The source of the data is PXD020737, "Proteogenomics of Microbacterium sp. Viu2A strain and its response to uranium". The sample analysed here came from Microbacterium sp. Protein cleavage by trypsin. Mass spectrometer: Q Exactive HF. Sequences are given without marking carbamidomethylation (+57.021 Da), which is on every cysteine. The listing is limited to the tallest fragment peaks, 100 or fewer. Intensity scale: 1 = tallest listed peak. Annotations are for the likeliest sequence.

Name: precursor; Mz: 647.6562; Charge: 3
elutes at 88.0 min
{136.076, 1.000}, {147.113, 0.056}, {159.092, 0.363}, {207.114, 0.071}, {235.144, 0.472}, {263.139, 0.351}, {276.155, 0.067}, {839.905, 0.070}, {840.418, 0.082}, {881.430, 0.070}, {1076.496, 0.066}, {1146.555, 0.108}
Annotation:
- imm Y, 136.076
- a2, 235.144
- imm W, 159.092
- b2, 263.139
- y16^2, 839.905
- y2, 276.155
- y1, 147.113
Peptide: VYAFGDRTGDALAAWAEK
Probability correct: 60%
Could also be: other (40%)
Measured neutral mass: 1939.947 Da